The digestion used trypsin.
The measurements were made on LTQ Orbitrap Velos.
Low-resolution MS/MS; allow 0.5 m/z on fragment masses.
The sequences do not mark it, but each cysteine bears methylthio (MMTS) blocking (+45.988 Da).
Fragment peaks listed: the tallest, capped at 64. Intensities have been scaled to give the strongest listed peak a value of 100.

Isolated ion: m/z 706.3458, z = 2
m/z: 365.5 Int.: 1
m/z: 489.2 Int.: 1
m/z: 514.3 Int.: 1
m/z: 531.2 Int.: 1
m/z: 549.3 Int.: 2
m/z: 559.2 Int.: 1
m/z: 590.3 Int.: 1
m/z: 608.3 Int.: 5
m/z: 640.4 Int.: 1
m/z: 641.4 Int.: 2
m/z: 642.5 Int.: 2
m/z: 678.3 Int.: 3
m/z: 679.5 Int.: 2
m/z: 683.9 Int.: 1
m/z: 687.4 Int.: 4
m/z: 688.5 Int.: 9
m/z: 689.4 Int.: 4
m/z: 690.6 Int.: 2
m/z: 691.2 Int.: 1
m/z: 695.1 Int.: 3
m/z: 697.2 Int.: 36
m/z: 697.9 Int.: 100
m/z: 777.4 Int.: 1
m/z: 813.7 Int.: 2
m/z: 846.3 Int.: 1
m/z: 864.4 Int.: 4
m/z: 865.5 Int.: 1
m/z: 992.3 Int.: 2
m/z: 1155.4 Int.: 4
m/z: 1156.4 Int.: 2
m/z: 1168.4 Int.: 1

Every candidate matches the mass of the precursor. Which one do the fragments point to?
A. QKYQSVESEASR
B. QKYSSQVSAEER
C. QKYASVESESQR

A
b and y ions matched to peaks: 7 for A, 4 for B and 3 for C.

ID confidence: 0.99
Matched peaks:
- y5, 549.3
- y6, 678.3
- y8, 864.4
- y9, 992.3
- y10, 1155.4
- precursor-H2O^2+, 697.2
- y6 iso1, 679.5
- y8 iso1, 865.5
- y10 iso1, 1156.4